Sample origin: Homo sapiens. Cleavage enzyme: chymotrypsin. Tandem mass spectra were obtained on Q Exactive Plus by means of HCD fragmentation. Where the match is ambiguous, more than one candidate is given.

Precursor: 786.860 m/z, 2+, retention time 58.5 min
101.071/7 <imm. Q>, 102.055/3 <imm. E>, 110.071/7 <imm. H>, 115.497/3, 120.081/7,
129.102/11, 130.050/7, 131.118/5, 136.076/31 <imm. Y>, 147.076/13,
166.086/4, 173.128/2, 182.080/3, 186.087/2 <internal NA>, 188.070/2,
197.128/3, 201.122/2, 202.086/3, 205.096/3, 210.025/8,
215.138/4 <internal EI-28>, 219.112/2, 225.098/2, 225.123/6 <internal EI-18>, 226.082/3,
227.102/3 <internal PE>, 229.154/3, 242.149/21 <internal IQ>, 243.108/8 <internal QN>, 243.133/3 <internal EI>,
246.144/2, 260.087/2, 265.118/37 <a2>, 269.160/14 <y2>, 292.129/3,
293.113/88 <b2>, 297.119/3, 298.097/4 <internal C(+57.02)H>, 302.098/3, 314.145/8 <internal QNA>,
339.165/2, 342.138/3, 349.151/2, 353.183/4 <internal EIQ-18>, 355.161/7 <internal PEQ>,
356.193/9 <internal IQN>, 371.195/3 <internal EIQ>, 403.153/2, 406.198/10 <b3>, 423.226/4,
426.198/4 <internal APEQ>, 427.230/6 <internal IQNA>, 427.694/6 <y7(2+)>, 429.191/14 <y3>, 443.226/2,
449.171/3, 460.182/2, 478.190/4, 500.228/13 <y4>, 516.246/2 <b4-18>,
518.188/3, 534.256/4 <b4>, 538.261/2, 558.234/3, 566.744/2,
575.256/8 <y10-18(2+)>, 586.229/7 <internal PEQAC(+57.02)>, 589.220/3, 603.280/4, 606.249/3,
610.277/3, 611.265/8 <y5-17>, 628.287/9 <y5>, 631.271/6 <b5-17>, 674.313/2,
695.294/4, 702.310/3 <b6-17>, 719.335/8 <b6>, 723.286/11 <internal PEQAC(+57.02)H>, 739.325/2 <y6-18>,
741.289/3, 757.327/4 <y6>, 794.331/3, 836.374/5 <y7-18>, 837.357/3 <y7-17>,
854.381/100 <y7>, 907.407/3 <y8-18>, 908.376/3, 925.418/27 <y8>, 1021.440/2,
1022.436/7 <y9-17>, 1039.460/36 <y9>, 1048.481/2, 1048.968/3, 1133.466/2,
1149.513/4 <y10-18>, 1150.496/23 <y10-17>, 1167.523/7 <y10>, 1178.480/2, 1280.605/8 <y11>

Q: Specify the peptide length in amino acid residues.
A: 13 amino acid residues.

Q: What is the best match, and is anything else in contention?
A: YEIQNAPEQAC(+57.02)HL
Est. probability: 0.99

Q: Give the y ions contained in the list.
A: y2, y3, y4, y5, y6, y7, y8, y9, y10 and y11.

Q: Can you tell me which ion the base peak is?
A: The ion at m/z 854.381 is y7, corresponding to the last 7 residues (PEQACHL), charge 1+.